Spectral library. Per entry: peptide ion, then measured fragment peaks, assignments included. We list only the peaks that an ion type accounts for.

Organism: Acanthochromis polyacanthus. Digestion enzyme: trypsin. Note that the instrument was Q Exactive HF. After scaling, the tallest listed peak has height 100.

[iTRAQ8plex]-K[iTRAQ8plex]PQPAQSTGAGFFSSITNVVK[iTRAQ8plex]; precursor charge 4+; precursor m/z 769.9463
101.071 4 imm Q
186.123 6 int. NV-CO
214.119 4 int. NV
216.098 16 int. QS
297.155 5 int. QPA
305.210 22 intact tag
315.166 9 int. TNV
369.257 26 b(1)++
451.316 81 y(1)
481.813 16 b(3)++
550.384 100 y(2)
565.856 5 b(5)++
629.886 10 b(6)++
649.454 14 y(3)
673.405 5 b(7)++
737.509 52 b(1)
752.440 6 b(9)++
763.497 18 y(4)
787.954 12 b(10)++
815.965 4 y(13)++
816.467 36 b(11)++
847.522 5 y(5)-NH3
864.544 26 y(5)
890.003 24 b(12)++
962.620 9 b(3)
963.531 6 b(13)++
1041.562 6 b(15)-H2O++
Chance of being right: 99%

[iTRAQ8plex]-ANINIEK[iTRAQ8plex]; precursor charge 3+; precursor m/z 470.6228
102.055 7 imm E
200.140 17 int. NI-CO
228.135 8 int. NI
376.247 30 b(1)
451.316 55 y(1)
462.298 3 a(2)
490.290 100 b(2)
562.347 15 y(2)-H2O
575.384 3 a(3)
580.358 27 y(2)
603.373 20 b(3)
717.418 25 b(4)
Chance of being right: 99%

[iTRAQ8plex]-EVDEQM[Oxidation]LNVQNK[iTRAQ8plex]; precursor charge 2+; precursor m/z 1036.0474
305.211 23 intact tag
406.259 10 a(1)
434.253 100 b(1)
451.315 41 y(1)
505.326 9 a(2)
533.322 39 b(2)
565.360 36 y(2)
648.349 77 b(3)
676.390 17 y(3)-NH3
693.418 26 y(3)
749.394 6 a(4)
777.391 27 b(4)
792.488 12 y(4)
905.448 33 b(5)
906.536 20 y(5)
988.484 17 b(6)-CH4SO
1004.050 18 parent-CH4SO++
1019.621 11 y(6)
1052.483 13 b(6)
1101.570 13 b(7)-CH4SO
1165.577 9 b(7)
1215.612 16 b(8)-CH4SO
1279.602 12 b(8)
1314.684 14 b(9)-CH4SO
1378.679 7 b(9)
1538.775 6 y(10)
1556.779 6 b(11)-CH4SO
Chance of being right: 99%

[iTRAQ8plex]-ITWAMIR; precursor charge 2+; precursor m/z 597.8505
104.053 11 imm M
158.092 22 y(1)-NH3
159.091 20 imm W
175.119 100 y(1)
271.176 23 y(2)-NH3
288.202 9 y(2)
305.210 19 intact tag
359.171 9 int. TWA
402.215 7 y(3)-NH3
418.294 55 b(1)
419.244 7 y(3)
490.283 16 y(4)
501.324 6 b(2)-H2O
676.359 18 y(5)
776.453 25 b(4)
777.410 52 y(6)
907.487 8 b(5)
Chance of being right: 99%